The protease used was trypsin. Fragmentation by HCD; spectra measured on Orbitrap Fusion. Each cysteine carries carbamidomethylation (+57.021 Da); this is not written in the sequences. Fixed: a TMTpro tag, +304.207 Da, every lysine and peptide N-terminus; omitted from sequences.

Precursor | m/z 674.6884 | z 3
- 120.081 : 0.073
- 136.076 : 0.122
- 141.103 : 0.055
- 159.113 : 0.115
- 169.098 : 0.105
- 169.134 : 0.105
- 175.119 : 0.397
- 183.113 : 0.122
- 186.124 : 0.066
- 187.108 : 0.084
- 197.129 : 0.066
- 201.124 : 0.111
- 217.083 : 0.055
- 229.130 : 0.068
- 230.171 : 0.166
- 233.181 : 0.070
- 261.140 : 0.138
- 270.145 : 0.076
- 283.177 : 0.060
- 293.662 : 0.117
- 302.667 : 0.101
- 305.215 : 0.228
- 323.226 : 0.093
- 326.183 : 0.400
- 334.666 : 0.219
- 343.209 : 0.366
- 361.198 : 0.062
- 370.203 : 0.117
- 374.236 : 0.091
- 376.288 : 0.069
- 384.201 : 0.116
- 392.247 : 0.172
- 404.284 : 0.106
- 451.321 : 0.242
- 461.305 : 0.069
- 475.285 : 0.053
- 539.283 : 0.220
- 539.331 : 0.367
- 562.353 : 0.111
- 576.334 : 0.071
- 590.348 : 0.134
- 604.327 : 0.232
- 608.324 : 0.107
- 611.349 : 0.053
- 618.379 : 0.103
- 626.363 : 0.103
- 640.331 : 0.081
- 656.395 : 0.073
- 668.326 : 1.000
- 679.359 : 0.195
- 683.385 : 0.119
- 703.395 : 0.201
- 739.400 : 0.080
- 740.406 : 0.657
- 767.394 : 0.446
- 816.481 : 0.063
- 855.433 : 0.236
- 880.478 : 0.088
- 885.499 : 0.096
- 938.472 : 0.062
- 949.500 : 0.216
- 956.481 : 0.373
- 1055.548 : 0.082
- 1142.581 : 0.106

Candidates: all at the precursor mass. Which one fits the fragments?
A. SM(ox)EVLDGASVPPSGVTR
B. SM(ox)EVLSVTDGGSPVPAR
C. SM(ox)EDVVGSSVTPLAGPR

B; SM(ox)EVLSVTDGGSPVPAR. b and y ion matches: 7 for A, 15 for B and 4 for C.

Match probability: 99%
Peak identities: 668.326 b3, 740.406 y8, 767.394 b4, 326.183 y3-NH3, 175.119 y1, 956.481 y10, 539.331 y5, 343.209 y3, 855.433 y9, 604.327 b3-CH4SO, 305.215 whole tag, 539.283 b2, 949.500 b6-H2O, 703.395 b4-CH4SO, 392.247 b1, 183.113 int. LS-H2O, 683.385 y7, 159.113 int. SV-CO, 201.124 int. LS, 1142.581 y12, 169.098 int. PA, 169.134 int. PV-CO, 626.363 y6, 880.478 b5, 187.108 int. SV, 1055.548 y11, 640.331 a3, 739.400 a4, 229.130 y2-NH3, 197.129 int. PV, 816.481 b5-CH4SO, 938.472 y10-H2O, 217.083 int. TD, 141.103 int. PA-CO, 475.285 b2-CH4SO